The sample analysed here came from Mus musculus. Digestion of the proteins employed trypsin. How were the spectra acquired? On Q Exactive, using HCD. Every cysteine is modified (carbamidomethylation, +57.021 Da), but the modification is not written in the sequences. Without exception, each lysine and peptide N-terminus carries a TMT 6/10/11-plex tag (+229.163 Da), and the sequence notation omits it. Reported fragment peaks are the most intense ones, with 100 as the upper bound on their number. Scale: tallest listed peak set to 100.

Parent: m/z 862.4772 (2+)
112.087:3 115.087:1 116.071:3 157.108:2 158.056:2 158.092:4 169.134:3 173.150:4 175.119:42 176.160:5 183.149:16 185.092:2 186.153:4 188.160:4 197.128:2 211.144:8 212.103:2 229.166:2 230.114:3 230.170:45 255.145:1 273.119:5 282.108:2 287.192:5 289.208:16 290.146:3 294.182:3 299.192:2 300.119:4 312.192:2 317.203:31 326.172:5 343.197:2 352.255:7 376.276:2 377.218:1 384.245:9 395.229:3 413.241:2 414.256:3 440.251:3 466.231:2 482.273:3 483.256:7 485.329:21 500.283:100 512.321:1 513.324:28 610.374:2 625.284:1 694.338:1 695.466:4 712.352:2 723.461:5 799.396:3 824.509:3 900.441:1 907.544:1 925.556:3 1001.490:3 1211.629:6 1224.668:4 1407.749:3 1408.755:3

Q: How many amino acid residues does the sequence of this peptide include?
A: 14 residues.

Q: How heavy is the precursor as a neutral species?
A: It comes to 1722.940 Da, via (m/z − 1.00728) × 2.

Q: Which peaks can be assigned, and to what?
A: y1 +R = 175.12 | y2 +D = 290.15 | y4 +PI = 500.28 | y7 +PSD = 799.40 | y8 +T = 900.44 | y9 +T = 1001.49 | y11 +PI = 1211.63 | y13 +PV = 1407.75 | b1 +S = 317.20 | b2 +P = 414.26 | b3 +V = 513.32 | b4 +P = 610.37 | b5 +I = 723.46 | b6 +T = 824.51 | b7 +T = 925.56 | b10 +PSD = 1224.67 | y1-H2O = 157.11 | y1-NH3 = 158.09 | y2-NH3 = 273.12 | y4-H2O = 482.27 | y4-NH3 = 483.26 | b7-H2O = 907.54 | a1 = 289.21 | a3 = 485.33 | a5 = 695.47 | int(PV-CO) = 169.13 | int(PI-CO) = 183.15 | int(PS) = 185.09 | int(PV) = 197.13 | int(PI) = 211.14 | int(PSD-H2O) = 282.11 | int(PVP) = 294.18 | int(PSD) = 300.12 | int(PIT) = 312.19 | int(DPI) = 326.17 | int(PITT) = 413.24 | int(PSDPID) = 625.28 | Imm-R-NH3 = 112.09 | intact tag = 230.17 | y13 isotope = 1408.76

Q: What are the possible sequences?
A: SPVPITTPSDPIDR
Chance of being right: 0.99
Lower-ranked matches: nothing close